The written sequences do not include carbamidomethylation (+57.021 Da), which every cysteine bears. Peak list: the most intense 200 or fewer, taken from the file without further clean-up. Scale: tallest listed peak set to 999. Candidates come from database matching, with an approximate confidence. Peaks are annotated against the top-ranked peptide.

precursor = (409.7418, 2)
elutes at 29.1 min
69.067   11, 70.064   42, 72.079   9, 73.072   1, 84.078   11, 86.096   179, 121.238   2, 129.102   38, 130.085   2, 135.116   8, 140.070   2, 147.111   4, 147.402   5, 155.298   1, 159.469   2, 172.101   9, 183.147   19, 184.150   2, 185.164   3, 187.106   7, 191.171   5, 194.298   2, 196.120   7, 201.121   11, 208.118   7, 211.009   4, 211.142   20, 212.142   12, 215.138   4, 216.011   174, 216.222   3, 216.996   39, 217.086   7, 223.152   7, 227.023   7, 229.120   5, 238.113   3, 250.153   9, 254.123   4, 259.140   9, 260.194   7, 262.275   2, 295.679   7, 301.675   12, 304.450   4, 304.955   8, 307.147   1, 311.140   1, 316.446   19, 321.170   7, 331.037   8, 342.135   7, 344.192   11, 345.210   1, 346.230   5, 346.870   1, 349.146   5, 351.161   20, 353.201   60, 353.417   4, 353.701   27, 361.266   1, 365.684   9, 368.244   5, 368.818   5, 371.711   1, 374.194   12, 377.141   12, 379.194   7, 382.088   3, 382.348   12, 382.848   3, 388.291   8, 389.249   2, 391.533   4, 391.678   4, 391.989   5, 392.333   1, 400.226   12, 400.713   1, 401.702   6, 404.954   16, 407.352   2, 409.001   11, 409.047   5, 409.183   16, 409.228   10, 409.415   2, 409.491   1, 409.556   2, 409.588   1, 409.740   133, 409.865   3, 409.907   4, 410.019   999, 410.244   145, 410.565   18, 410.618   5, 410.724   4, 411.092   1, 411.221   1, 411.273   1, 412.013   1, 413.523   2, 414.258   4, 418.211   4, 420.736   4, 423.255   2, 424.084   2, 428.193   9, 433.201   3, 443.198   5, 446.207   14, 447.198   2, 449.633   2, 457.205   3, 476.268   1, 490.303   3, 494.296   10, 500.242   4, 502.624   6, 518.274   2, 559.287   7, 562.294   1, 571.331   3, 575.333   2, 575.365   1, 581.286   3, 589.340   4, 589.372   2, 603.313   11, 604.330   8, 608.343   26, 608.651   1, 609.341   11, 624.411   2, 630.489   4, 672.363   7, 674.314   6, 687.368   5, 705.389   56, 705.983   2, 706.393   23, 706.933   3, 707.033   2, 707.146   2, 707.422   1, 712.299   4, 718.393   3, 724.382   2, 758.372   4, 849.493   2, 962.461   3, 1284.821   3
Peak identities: 147.111: y1, 260.194: y2, 423.255: y3, 494.296: y4, 608.343: y5, 705.389: y6, 353.201: y6^2, 211.142: b2, 559.287: b5, 672.363: b6, 129.102: y1-H2O, 130.085: y1-NH3, 379.194: b4-NH3, 183.147: a2, 409.740: precursor^2, 349.146: internal NAY, 70.064: P immonium, 86.096: L/I immonium, 184.150: a2+i, 353.701: y6^2+i, 609.341: y5+i, 706.393: y6+i
Best hit: IPNAYIK, probability 95%
Modified residues: none; Formula: C39H63N9O10; Backbone bonds with an ion: 6 of 6; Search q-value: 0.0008; Residues whose order the peaks leave open: none

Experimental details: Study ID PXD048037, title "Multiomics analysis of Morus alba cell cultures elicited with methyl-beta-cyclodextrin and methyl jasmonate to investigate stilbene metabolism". The sample was prepared from Morus alba. Experimental condition: material: suspension culture cells; extract: total protein, phenol extraction, tryptic digest. enzyme=trypsin. Fragmentation by CID; spectra measured on 6550 iFunnel Q-TOF LC/MS.